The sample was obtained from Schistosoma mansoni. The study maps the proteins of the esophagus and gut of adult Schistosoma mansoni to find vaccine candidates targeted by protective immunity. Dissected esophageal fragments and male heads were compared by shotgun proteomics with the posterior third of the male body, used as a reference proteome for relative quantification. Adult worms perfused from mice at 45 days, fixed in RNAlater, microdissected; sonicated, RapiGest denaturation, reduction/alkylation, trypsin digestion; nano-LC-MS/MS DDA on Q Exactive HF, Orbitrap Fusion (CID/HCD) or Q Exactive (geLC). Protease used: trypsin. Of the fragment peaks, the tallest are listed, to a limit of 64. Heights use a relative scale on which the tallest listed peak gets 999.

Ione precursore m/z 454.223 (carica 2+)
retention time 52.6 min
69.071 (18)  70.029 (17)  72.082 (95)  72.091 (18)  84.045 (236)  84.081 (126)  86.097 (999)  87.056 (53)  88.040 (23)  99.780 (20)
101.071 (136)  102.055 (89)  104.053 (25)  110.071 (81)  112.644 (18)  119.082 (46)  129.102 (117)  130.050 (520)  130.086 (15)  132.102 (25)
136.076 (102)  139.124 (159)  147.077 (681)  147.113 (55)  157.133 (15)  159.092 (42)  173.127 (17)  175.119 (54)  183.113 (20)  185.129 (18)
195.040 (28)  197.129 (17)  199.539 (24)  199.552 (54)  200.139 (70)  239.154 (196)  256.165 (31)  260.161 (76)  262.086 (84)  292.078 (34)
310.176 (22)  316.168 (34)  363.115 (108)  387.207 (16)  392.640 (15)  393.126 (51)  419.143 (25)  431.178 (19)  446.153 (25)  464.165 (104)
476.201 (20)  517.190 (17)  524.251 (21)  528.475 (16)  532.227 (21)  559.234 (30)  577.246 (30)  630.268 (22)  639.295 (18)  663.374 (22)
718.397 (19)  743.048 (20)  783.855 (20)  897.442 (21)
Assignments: 147.077 (y1) | 260.161 (y2) | 262.086 (b2) | 393.126 (b3) | 464.165 (b4) | 577.246 (b5) | 130.050 (y1-NH3) | 446.153 (b4-H2O) | 559.234 (b5-H2O) | 630.268 (b6-H2O) | 157.133 (int. AL-CO) | 185.129 (int. AL) | 256.165 (int. ALA) | 292.078 (int. C(cam)M) | 316.168 (int. MAL) | 363.115 (int. C(cam)MA) | 387.207 (int. MALA) | 476.201 (int. C(cam)MAL) | 84.045 (Imm-Q-NH3) | 86.097 (Imm-L/I) | 101.071 (Imm-Q) | 104.053 (Imm-M)
Top hit: TC(cam)MALALQ
Confidence: 0.99
Mods: carbamidomethylation on C2; Elemental formula: C37H66N10O12S2; Calculated mass: 906.4303 Da; Explained intensity: 64%; Bond coverage: 6 of 7; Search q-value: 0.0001; Neutral mass: 906.431 Da; Order taken from the database: T1-C2